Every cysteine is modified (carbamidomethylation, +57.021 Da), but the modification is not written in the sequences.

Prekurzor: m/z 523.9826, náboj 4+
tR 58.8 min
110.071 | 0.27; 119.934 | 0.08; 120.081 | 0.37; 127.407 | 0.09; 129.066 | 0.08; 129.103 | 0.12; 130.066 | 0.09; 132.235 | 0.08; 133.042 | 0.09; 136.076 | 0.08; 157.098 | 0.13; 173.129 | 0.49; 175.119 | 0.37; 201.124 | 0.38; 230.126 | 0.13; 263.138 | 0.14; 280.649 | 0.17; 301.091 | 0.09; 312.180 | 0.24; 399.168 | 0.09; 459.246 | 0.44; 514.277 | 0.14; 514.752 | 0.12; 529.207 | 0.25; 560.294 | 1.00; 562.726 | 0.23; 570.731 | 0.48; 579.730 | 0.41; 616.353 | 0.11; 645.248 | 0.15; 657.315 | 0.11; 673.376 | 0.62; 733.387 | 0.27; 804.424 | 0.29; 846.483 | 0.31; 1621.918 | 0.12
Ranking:
1. PSQM[+15.9949]EHAMETMMLTFHR (prob. 75%)
2. PSQMEHAM[+15.9949]ETMMLTFHR (prob. 20%)
The peaks do not settle the modification site.
Protein: Protein S100-A10 (S100a10, P08207) | Taxon: Mus musculus | Measured neutral mass: 2091.901 Da
Identified fragments under the best match: 175.119 is y1, 312.180 is y2, 459.246 is y3, 230.126 is y3(2+), 560.294 is y4, 280.649 is y4(2+), 673.376 is y5, 804.424 is y6, 399.168 is b7(2+), 529.207 is b9(2+), 579.730 is b10(2+), 645.248 is b11(2+), 570.731 is b10-H2O(2+), 157.098 is a2, 110.071 is immonium H, 120.081 is immonium F

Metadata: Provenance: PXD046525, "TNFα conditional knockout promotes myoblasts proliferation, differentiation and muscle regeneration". The sample was taken from Mus musculus. The sample: material: primary myoblasts; genotype: floxed control (Tnf flox); time: 2 days differentiation; extract: nuclear protein fraction. Protease for the digest: trypsin. Spectra from Orbitrap Exploris 480, fragmentation method HCD.